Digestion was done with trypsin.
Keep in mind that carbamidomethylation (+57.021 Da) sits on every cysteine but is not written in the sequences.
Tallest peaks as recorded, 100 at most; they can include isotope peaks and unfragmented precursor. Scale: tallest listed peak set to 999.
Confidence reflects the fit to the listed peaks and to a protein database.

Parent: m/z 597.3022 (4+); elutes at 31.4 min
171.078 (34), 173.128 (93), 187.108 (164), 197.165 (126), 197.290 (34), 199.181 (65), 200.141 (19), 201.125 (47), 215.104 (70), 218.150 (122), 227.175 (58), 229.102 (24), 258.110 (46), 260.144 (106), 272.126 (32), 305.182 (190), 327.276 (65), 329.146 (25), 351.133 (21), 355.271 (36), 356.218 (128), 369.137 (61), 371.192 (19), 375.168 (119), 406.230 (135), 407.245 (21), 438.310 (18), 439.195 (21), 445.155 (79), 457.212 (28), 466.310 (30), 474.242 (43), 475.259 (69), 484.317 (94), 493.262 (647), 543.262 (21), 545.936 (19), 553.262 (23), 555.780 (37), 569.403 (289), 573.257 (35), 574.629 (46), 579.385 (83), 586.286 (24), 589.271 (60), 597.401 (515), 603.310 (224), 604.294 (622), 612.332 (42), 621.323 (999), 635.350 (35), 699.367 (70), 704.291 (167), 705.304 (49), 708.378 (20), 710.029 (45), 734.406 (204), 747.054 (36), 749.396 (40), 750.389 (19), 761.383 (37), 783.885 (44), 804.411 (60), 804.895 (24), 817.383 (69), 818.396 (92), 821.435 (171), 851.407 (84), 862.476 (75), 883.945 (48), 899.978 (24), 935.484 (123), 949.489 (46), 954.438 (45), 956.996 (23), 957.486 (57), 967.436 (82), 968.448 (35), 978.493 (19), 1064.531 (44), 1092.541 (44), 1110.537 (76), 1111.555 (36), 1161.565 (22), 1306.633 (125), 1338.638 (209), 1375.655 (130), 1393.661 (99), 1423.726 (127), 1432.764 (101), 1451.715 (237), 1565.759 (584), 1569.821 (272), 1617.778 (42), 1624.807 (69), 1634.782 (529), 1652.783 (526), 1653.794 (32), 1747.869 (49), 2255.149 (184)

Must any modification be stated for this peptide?
None to report.

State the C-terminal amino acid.
Lysine, K.

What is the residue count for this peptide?
It contains 21 residues.

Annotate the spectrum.
y2 218.150 | y3 305.182 | y4 406.230 | y5 493.262 | y6 621.323 | y7 734.406 | y8 821.435 | y9 935.484 | y13 1432.764 | y14 1569.821 | y17²⁺ 956.996 | y20 2255.149 | b2 260.144 | b3 375.168 | b4 474.242 | b5 589.271 | b6 704.291 | b7 817.383 | b8 954.438 | b9 1110.537 | b9²⁺ 555.780 | b10²⁺ 604.294 | b11 1338.638 | b12 1451.715 | b13 1565.759 | b14 1652.783 | y2-H2O 200.141 | y2-NH3 201.125 | y5-H2O 475.259 | y6-H2O 603.310 | y8-NH3 804.411 | y13-NH3²⁺ 708.378 | b4-NH3 457.212 | b9-H2O 1092.541 | b14-H2O 1634.782 | b14-NH3²⁺ 818.396 | b15-H2O 1747.869 | b20-H2O²⁺ 1111.555 | a12 1423.726 | DV-CO internal 187.108 | DV internal 215.104 | PM internal 229.102 | DVDD internal 445.155 | PMLNS internal 543.262 | b14+i 1653.794

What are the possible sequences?
MKDVDDIHRPMLNSLQSTSAK, 0.99

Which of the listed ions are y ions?
y2, y3, y4, y5, y6, y7, y8, y9, y13, y14, y17 and y20.

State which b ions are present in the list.
b2, b3, b4, b5, b6, b7, b8, b9, b10, b11, b12, b13 and b14.

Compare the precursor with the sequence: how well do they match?
Since the calculated m/z is 597.3018, the error works out to +0.7 ppm.